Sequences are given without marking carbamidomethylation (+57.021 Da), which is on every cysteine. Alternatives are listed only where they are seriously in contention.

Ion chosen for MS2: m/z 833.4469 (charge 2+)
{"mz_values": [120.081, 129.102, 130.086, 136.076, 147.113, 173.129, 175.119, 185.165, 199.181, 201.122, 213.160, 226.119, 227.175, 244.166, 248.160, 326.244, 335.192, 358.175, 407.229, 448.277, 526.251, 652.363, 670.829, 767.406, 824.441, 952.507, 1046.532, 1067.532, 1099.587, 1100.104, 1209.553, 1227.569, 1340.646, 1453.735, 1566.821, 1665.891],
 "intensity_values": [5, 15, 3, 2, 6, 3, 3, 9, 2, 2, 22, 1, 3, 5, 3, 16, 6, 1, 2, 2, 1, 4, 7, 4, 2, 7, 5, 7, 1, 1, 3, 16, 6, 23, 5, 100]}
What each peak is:
| m/z | ion |
|---|---|
| 147.113 | y1 +K |
| 248.160 | y2 +T |
| 335.192 | y3 +S |
| 448.277 | y4 +L |
| 652.363 | y6 +GF |
| 952.507 | y9 +GKD |
| 1067.532 | y10 +D |
| 1227.569 | y11 +C |
| 1340.646 | y12 +L |
| 670.829 | y12^2+ |
| 1453.735 | y13 +L |
| 1566.821 | y14 +L |
| 213.160 | b2 +VL |
| 326.244 | b3 +L |
| 129.102 | y1-H2O |
| 130.086 | y1-NH3 |
| 1209.553 | y11-H2O |
| 185.165 | a2 |
| 824.441 | parent-H2O^2+ |
| 1665.891 | parent |
| 173.129 | int LS-CO |
| 199.181 | int LL-CO |
| 201.122 | int LS |
| 227.175 | int LL |
| 358.175 | int GKDG |
| 120.081 | F immonium |
Rank 1: VLLLCDGKDGFLSTK [99%]
PTMs: only the fixed ones; Theoretical neutral mass: 1664.8807 Da; Share of listed intensity explained: 92%; Source protein: Spermatogenesis-associated protein 20-like TRX domain-containing protein (NEMVEDRAFT_v1g171824, A7SLB5); Location: 681-695; Species: Nematostella vectensis

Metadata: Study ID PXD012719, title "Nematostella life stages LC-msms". The sample under study is from Nematostella vectensis. The proteins had been digested by trypsin. The data come from Q Exactive. Fragments with a clear isotope pattern were recalculated as singly charged ions.